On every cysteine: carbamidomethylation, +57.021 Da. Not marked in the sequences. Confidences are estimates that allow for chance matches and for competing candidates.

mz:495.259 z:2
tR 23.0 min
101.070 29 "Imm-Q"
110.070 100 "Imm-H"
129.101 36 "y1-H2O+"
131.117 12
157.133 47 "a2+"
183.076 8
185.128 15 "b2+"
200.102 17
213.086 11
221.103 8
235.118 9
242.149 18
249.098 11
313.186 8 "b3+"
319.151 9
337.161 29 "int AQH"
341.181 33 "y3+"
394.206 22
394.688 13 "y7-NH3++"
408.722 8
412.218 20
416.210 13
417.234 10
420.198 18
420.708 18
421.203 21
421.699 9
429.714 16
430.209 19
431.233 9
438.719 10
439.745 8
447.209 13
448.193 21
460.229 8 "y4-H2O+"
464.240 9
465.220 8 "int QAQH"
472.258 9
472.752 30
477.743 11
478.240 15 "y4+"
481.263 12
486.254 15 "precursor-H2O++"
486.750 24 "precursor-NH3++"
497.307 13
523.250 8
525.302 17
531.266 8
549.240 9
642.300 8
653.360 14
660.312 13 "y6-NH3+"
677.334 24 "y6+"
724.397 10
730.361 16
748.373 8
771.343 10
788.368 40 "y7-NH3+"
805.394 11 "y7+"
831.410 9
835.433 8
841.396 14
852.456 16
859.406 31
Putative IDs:
1. ALQAQHPD[Dehydrated]K: 65%
Precursor neutral mass: 988.503 Da

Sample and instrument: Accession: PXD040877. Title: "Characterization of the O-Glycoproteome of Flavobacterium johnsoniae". The sample was sourced from Flavobacterium johnsoniae UW101. The sample: strain: UW101; material: soluble fraction; extract: SDS-PAGE gel bands, trypsin digest. enzyme=trypsin. Analysis was carried out on Orbitrap Fusion Lumos.